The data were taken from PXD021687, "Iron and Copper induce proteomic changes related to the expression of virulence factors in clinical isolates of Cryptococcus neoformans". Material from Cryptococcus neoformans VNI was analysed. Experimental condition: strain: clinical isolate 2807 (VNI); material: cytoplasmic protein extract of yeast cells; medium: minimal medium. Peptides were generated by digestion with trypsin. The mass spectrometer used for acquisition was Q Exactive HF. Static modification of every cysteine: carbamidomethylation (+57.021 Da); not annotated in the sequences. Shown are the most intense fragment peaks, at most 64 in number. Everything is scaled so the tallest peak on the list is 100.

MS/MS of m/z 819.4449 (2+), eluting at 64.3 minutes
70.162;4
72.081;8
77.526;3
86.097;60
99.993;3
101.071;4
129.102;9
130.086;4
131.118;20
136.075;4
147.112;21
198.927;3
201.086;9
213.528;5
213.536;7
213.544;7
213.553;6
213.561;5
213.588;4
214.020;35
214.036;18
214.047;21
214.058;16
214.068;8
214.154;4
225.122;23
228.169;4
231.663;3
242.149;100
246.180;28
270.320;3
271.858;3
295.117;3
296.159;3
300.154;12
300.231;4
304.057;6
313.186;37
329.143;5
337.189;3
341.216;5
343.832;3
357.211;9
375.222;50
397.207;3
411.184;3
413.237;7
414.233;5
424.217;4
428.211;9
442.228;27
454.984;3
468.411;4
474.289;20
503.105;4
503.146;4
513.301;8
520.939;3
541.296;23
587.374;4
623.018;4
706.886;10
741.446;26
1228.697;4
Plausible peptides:
1) LQAEVQNNPGLVEVK (confidence 99%)
Modifications: none
Elemental formula: C71H120N20O24
Monoisotopic mass: 1636.8784 Da
Explained intensity: 67%
Cleavages seen: 10 of 14
From protein: Manganese/iron superoxide dismutase C-terminal domain-containing protein (CNAG_02421, J9VMG4)
Residues: 75-89
Protein's organism: Cryptococcus neoformans
Observed mass: 1636.875 Da
Order not shown by the fragments: L1-Q2, Q6-N8, P9-G10
Labelled peaks:
- 242.149: b2
- 86.097: imm L/I
- 375.222: y3
- 313.186: b3
- 246.180: y2
- 442.228: b4
- 741.446: y7
- 541.296: b5
- 225.122: b2-17
- 147.112: y1
- 474.289: y4
- 300.154: int(AEV)
- 428.211: int(QAEV)
- 201.086: int(AE)
- 129.102: y1-18
- 357.211: y3-18
- 513.301: a5
- 72.081: imm V
- 329.143: int(QAE)
- 414.233: a4
- 587.374: y5
- 228.169: y2-18
- 130.086: y1-17
- 214.154: a2
- 101.071: imm Q
- 424.217: b4-18
- 296.159: b3-17